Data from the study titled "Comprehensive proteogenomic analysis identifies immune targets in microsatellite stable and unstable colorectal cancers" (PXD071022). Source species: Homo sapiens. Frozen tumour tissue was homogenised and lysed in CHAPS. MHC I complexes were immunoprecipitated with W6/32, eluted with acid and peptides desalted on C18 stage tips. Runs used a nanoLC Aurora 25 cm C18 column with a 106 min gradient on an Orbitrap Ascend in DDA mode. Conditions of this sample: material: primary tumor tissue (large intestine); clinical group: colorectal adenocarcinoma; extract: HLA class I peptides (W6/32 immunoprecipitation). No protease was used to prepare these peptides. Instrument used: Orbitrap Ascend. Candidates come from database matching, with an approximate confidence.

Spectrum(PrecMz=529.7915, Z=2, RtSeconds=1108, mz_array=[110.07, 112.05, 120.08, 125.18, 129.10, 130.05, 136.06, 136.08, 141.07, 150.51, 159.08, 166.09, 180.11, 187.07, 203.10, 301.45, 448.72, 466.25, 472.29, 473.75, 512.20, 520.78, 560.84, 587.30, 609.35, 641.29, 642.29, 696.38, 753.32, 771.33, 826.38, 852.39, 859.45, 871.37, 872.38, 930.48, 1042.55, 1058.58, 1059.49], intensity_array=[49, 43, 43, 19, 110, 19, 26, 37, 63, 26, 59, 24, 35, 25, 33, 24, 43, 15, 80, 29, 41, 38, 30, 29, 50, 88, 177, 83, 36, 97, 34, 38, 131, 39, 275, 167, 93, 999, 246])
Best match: KAYSHPRSL, near certain
Modified residues: none
Formula: C47H75N15O13
Calculated mass: 1057.5669 Da
Error: +1.5 ppm
Intensity explained: 48%
Bonds covered: 5 of 8
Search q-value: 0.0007
Protein match: Zinc finger protein 426 (ZNF426, Q9BUY5)
Protein positions: 539-547
Protein's organism: Homo sapiens
Precursor neutral mass: 1057.568 Da
Interpreted peaks:
- 472.29: y4
- 609.35: y5
- 696.38: y6
- 859.45: y7
- 930.48: y8
- 587.30: b5
- 520.78: p-H2O++
- 1058.58: p
- 110.07: immonium H
- 136.08: immonium Y